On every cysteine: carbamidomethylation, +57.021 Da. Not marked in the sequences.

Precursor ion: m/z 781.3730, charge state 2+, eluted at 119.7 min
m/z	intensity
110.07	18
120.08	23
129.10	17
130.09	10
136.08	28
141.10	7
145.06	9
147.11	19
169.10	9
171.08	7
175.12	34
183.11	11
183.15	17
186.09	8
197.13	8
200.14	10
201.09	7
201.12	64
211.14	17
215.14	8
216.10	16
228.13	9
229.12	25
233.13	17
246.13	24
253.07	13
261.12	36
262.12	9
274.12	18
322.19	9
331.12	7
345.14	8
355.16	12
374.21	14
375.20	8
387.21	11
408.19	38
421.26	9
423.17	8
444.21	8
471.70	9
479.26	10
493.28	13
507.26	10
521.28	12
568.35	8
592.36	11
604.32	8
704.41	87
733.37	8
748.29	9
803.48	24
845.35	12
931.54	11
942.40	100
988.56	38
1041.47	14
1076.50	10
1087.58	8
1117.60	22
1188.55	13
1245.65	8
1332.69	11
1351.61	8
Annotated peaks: nothing assigned
Top hit: unassigned
Precursor neutral mass: 1560.731 Da

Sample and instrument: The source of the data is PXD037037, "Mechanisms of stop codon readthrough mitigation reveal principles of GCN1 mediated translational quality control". The study's record names Caenorhabditis elegans and Homo sapiens. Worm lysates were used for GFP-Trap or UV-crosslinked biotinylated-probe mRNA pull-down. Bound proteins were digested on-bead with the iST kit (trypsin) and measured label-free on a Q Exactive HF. The peptides come from proteins digested with trypsin. Tandem mass spectra were obtained on Q Exactive HF by means of HCD fragmentation.